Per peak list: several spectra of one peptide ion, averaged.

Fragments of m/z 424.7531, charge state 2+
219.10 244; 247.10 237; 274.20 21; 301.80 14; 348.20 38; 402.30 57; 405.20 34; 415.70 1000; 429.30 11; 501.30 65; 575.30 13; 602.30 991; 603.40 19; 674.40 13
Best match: FVTVQVR
How sure: 0.99
Intensity explained: 98%
Bonds covered: 5 of 6
Protein: Arginine biosynthesis bifunctional protein ArgJ, mitochondrial (SPBC1271.14, O94346)
Protein positions: 317-323
Species: Schizosaccharomyces pombe
Order taken from the database: F1-V2
Peak labels:
219.10 a2+
247.10 b2+
274.20 y2+
348.20 b3+
402.30 y3+
415.70 precursor-H2O++
429.30 b4-H2O+
501.30 y4+
575.30 b5+
602.30 y5+
603.40 y5+ M+1
674.40 b6+

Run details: The sample derives from Schizosaccharomyces pombe. Precursors were fragmented using CID. The fragment scans are low resolution (about ±0.5 m/z).